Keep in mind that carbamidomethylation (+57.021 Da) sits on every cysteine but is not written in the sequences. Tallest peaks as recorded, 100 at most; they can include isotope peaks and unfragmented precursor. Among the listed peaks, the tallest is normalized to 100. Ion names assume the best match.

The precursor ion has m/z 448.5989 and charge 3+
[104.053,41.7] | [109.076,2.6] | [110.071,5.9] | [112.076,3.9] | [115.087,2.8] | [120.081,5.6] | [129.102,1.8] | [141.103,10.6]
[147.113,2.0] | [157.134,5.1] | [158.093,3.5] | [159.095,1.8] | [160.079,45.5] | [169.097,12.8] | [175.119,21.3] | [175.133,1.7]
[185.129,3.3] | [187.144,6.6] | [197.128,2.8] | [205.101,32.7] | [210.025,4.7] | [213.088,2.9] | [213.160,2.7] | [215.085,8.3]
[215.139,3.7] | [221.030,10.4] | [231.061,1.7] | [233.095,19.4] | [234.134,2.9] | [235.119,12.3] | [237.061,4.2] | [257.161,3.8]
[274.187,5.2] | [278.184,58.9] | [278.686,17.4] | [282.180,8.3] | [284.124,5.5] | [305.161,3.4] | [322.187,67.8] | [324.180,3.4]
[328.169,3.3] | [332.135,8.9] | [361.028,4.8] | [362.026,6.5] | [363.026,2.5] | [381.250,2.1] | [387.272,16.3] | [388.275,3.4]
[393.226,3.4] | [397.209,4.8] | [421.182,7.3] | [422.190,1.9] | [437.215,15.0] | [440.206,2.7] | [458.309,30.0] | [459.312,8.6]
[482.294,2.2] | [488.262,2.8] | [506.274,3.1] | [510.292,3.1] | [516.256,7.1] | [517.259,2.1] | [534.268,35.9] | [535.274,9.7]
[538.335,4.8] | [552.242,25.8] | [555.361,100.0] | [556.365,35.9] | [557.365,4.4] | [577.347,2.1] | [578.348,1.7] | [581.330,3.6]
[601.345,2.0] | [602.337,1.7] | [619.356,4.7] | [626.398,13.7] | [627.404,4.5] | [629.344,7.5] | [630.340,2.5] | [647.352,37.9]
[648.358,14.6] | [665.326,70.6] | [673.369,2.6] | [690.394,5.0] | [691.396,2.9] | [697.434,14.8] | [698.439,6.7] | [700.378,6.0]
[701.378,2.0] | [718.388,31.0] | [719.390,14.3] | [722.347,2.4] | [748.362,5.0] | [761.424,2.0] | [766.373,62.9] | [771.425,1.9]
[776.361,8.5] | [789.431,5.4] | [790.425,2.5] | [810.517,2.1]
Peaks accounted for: y1 at 175.119, y2 at 274.187, y3 at 387.272, y4 at 458.309, y5 at 555.361, y5^2+ at 278.184, y6 at 626.398, y7 at 697.434, y8 at 810.517, b2 at 235.119, b4 at 421.182, b5 at 534.268, b6 at 647.352, b6^2+ at 324.180, b7 at 718.388, b8 at 789.431, y1-NH3 at 158.093, y2-NH3 at 257.161, y5-NH3 at 538.335, b3-H2O at 332.135, b5-H2O at 516.256, b6-H2O at 629.344, b7-H2O at 700.378, a5 at 506.274, a6 at 619.356, a7 at 690.394, internal AP-CO at 141.103, internal AL-CO at 157.134, internal AP at 169.097, internal AL at 185.129, internal PD at 213.088, internal LV at 213.160, internal PAL at 282.180, internal PDA at 284.124, internal PALV at 381.250, internal PDAL at 397.209, internal PDALL at 510.292, internal PDALLA at 581.330, Imm-H at 110.071, y5^2+ iso1 at 278.686, y3 iso1 at 388.275, y4 iso1 at 459.312, b5-H2O iso1 at 517.259, b5 iso1 at 535.274, y5 iso1 at 556.365, y5 iso2 at 557.365, y6 iso1 at 627.404, b6 iso1 at 648.358, a7 iso1 at 691.396, y7 iso1 at 698.439, b7-H2O iso1 at 701.378, b7 iso1 at 719.390
ID: HPDALLAAPALVR
Est. probability: 99%
Chemical formula: C61H102N18O16
Calculated mass: 1342.7721 Da
Intensity explained: 56%
Bonds covered: 10 of 12
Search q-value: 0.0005
Organism: Burkholderia thailandensis
Order not fixed by the main ion series: H1-P2, D3-A4

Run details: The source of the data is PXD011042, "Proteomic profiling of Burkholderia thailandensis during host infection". Species listed for the study: Homo sapiens and Burkholderia thailandensis. Sample details: extract: total lysate (input); fraction: gel band 9. The proteins underwent trypsin digestion. Instrument: Q Exactive.